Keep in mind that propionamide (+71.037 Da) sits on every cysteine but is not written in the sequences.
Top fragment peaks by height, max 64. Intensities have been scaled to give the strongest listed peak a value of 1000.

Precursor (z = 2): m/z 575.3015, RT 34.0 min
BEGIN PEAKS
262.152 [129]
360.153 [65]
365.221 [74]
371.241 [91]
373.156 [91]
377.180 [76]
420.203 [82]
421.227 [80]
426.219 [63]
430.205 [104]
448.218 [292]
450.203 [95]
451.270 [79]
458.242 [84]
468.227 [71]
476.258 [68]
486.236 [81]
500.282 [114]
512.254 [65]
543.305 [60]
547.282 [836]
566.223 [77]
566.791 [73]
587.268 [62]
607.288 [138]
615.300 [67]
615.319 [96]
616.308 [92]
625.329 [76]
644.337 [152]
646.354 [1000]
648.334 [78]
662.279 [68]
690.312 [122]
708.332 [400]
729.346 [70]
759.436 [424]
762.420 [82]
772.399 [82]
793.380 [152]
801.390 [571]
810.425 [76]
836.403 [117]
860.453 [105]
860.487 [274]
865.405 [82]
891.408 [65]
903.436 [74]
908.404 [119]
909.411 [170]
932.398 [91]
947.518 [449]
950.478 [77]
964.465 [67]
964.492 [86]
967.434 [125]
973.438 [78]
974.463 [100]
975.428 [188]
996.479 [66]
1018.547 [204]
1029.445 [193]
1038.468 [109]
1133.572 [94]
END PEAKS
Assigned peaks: y2 (262.152); y3 (377.180); y4 (448.218); y5 (547.282); y6 (646.354); y7 (759.436); y8 (860.487); y9 (947.518); y10 (1018.547); y3-NH3 (360.153); y4-H2O (430.205); b4-H2O (373.156); b5-H2O (486.236); parent-NH3++ (566.791)
Rank 1: MASTLVVADSR
Estimated confidence: secure
Theoretical neutral mass: 1148.5860 Da
Precursor error: +2.2 ppm
Backbone bonds with an ion: 9 of 10
Species: Homo sapiens
Precursor neutral mass: 1148.588 Da

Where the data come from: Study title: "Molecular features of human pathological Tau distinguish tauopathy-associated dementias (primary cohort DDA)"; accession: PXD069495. Organism(s): Homo sapiens. Pathological Tau was isolated from post-mortem brains of people with different tauopathies (Alzheimer disease, familial AD, chronic traumatic encephalopathy, corticobasal degeneration, Pick's disease, progressive supranuclear palsy, dementia with Lewy bodies) and healthy controls to map disease-specific post-translational modifications. This subset holds data-dependent acquisition runs of sarkosyl-insoluble Tau fractions from Alzheimer disease and chronic traumatic encephalopathy cases. Sample conditions: material: cerebral cortex; clinical group: chronic traumatic encephalopathy; extract: sarkosyl-insoluble fraction. Protease for the digest: trypsin. Recorded on timsTOF Pro.